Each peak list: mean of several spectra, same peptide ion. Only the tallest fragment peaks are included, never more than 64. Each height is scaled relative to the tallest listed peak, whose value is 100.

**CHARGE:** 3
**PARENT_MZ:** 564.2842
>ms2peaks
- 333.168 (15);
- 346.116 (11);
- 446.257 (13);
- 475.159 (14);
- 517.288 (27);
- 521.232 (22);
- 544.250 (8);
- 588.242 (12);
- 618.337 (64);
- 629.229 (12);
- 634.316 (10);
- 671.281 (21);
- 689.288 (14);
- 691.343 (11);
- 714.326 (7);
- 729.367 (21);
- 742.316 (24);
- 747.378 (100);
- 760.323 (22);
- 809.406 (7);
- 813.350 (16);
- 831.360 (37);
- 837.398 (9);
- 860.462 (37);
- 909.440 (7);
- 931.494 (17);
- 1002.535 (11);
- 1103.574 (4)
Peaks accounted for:
ion	m/z
y3 +GEK	333.168
y4 +L	446.257
y5 +A	517.288
y6 +T	618.337
y7 +E	747.378
y8 +I	860.462
y9 +A	931.494
y10 +A	1002.535
y11 +T	1103.574
b3 +SEE	346.116
b4 +E	475.159
b5 +L	588.242
b6 +T	689.288
b7 +A	760.323
b8 +A	831.360
y7-H2O	729.367
b6-H2O	671.281
b7-H2O	742.316
b8-H2O	813.350
Ranking:
1) SEEELTAAIETALGEK (confidence 0.99)
PTMs: none | Matched intensity: 84% | Bond coverage: 11 of 15 | Order not shown by the fragments: S1-E3, G14-K16

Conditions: Source species: Zea mays. Method used for fragmentation: CID.